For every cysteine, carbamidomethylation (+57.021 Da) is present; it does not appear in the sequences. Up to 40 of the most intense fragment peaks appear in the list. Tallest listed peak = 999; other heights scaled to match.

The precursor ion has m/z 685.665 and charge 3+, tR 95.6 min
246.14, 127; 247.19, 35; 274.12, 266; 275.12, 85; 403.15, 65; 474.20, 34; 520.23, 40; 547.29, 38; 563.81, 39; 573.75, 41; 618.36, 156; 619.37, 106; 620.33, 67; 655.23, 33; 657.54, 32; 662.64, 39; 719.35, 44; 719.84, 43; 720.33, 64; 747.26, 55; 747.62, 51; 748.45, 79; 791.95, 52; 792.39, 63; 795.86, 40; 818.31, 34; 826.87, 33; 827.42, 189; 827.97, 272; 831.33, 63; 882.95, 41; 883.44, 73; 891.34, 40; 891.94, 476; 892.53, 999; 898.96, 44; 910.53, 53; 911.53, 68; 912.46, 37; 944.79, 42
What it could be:
1. SWEAEDVLSKYEATDIAK [confident, 99%]
Elemental formula: C91H139N21O33
Calculated mass: 2053.9844 Da
Measured neutral mass: 2053.973 Da
Stretches of unproven order: S1-W2, E5-E12, T14-K18
Peaks accounted for:
| m/z | ion |
|---|---|
| 246.14 | a2 |
| 274.12 | b2 |
| 403.15 | b3 |
| 474.20 | b4 |
| 547.29 | y5 |
| 618.36 | y6 |
| 719.35 | b12++ |
| 827.42 | y15++ |
| 891.94 | y16++ |
| 892.53 | y8-H2O |

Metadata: The sample is from Prymnesium parvum. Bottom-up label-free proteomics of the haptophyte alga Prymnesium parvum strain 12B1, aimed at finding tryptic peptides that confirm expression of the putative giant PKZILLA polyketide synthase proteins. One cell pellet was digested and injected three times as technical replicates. Experimental condition: strain: 12B1; material: lyophilized cell pellet; extract: tryptic peptides (urea/SDS lysate). Protein digestion was performed with trypsin. The peptide ions were fragmented by CID; the mass spectrometer was Orbitrap Fusion. Fragment masses are of low resolution, good to about 0.5 m/z.